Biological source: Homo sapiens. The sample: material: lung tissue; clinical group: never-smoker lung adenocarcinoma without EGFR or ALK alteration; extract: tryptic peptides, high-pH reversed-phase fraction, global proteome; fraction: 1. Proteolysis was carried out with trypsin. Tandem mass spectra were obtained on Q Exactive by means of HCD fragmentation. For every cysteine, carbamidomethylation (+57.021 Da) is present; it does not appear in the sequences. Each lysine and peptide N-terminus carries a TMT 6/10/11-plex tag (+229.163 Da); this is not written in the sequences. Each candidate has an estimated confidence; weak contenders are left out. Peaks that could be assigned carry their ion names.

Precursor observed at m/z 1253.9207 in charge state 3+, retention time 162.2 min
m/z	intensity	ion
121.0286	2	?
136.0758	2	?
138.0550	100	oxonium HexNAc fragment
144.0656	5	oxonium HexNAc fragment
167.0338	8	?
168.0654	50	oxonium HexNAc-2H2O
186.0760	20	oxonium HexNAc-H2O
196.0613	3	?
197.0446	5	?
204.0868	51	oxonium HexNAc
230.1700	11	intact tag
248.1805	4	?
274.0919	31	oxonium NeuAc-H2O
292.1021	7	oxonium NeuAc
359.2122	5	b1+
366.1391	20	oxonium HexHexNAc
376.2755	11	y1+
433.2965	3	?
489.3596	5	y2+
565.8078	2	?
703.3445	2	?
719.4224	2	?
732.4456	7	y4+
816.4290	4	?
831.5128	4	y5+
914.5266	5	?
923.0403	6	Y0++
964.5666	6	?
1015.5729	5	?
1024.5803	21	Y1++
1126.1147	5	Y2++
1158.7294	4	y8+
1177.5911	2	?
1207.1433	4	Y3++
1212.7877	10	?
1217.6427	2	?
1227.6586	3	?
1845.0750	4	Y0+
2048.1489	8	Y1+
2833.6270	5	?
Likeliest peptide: EVN[Glycan:HexNAc4Hex5NeuAc1]DTLLVNELK at M+1 (prob. 90%)
Chemical formula: C149[13C]8H262N22[15N]2O79 | Calculated monoisotopic mass: 3757.7431 Da | Matched intensity: 84% | Cleavages seen: 6 of 11 | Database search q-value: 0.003 | From protein: Periostin (POSTN, Q15063) | Location: 597-608